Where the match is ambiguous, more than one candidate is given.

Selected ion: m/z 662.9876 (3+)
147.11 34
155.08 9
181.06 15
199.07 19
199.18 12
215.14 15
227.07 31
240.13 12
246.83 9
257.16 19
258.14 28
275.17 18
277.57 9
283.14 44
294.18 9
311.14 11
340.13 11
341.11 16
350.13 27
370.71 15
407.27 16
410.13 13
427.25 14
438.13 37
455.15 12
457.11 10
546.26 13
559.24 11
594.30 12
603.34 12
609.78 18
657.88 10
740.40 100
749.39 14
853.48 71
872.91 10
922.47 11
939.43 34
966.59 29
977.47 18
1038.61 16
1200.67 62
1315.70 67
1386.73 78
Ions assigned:
m/z 740.40: y6
m/z 1386.73: y12
m/z 853.48: y7
m/z 1315.70: y11
m/z 1200.67: y10
m/z 147.11: y1
m/z 227.07: b2-H2O
m/z 966.59: y8
m/z 258.14: y2-NH3
m/z 350.13: internal ADY
m/z 257.16: y2-H2O
m/z 275.17: y2
m/z 341.11: b3-H2O
m/z 370.71: y6++
m/z 215.14: internal TL
m/z 427.25: y7++
m/z 749.39: y13-NH3++
m/z 455.15: b4-H2O
m/z 603.34: y5
Candidate: EDNNQADYAIIHNTLQK - almost certain
PTMs: none
Elemental formula: C84H131N25O31
Precursor mass error: -1.7 ppm
Bonds covered: 9 of 16
From protein: DNA-directed RNA polymerase subunit beta (rpoB, A5FIJ3)
Position in protein: 297-313
Precursor neutral mass: 1985.941 Da
Residues whose order the peaks leave open: E1-Q5, Y8-A9, N13-L15

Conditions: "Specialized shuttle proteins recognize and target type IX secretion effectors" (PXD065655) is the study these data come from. The sample is from Flavobacterium johnsoniae. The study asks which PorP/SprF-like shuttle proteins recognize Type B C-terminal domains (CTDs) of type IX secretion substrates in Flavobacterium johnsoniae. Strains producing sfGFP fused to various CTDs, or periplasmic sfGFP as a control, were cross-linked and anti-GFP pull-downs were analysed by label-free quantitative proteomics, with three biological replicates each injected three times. Experimental condition: strain: CJ1827 (streptomycin-resistant derivative of ATCC 17061); material: cell lysate; medium: Casitone Yeast Extract (CYE); extract: anti-GFP co-immunoprecipitation after DSSO cross-linking. Digestion enzyme: trypsin. Acquisition instrument: Q Exactive Plus. Where isotope peaks gave a fragment's charge, it was converted to its singly charged m/z.